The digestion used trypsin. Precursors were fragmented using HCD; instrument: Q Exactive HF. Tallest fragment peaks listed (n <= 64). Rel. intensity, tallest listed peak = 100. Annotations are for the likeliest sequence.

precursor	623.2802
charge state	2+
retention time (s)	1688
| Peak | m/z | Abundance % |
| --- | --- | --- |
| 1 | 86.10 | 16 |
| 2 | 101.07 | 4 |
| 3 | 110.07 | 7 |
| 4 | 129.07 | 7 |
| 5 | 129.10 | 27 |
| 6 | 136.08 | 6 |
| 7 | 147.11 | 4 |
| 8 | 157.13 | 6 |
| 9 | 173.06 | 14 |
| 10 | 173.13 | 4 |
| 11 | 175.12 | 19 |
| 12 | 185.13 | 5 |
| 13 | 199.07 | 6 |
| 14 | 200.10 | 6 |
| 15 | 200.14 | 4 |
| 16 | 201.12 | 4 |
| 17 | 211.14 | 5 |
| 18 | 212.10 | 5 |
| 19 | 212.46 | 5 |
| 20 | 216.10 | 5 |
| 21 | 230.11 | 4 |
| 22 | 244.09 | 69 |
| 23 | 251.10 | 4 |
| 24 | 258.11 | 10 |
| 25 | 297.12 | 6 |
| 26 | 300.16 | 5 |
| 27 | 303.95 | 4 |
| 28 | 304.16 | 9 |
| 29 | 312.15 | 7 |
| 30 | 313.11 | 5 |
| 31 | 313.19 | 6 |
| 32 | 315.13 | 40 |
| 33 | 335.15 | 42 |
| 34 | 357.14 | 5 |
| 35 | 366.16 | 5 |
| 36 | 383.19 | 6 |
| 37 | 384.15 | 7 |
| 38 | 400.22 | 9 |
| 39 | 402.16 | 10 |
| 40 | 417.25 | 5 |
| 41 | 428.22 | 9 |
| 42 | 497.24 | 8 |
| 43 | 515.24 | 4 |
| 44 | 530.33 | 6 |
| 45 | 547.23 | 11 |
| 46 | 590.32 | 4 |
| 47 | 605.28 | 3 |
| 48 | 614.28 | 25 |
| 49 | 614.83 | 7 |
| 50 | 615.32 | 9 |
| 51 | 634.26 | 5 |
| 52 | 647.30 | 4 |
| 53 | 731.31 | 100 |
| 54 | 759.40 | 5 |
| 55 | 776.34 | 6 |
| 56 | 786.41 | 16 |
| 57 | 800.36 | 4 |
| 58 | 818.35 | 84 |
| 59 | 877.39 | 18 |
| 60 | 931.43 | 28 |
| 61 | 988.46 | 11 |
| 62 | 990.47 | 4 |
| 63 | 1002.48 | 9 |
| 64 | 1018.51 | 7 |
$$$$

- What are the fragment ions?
  175.12 (y(1)), 335.15 (y(2)), 547.23 (y(4)), 634.26 (y(5)), 731.31 (y(6)), 366.16 (y(6)²⁺), 818.35 (y(7)), 931.43 (y(8)), 1002.48 (y(9)), 173.06 (b(2)), 244.09 (b(3)), 315.13 (b(4)), 428.22 (b(5)), 515.24 (b(6)), 297.12 (b(4)-H2O), 497.24 (b(6)-H2O), 216.10 (a(3)), 400.22 (a(5)), 101.07 (internal-GA-CO), 129.07 (internal-GA), 157.13 (internal-AL-CO), 173.13 (internal-LS-CO), 185.13 (internal-AL), 200.10 (internal-GAA), 201.12 (internal-LS), 313.19 (internal-GAAL), 86.10 (imm(L/I))

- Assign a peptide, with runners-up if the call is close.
  DGAALSPSPDC[Carbamidomethyl]R, 99%

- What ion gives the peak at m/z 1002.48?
  At m/z 1002.48: y(9), corresponding to the last 9 residues (ALSPSPDCR), charge 1+.

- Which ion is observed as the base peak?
  m/z: 731.31 | Ion: y(6) | Description: the last 6 residues (PSPDCR), charge 1+

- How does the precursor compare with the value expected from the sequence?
  By calculation the m/z is 623.2801, which means an error of +0.2 ppm.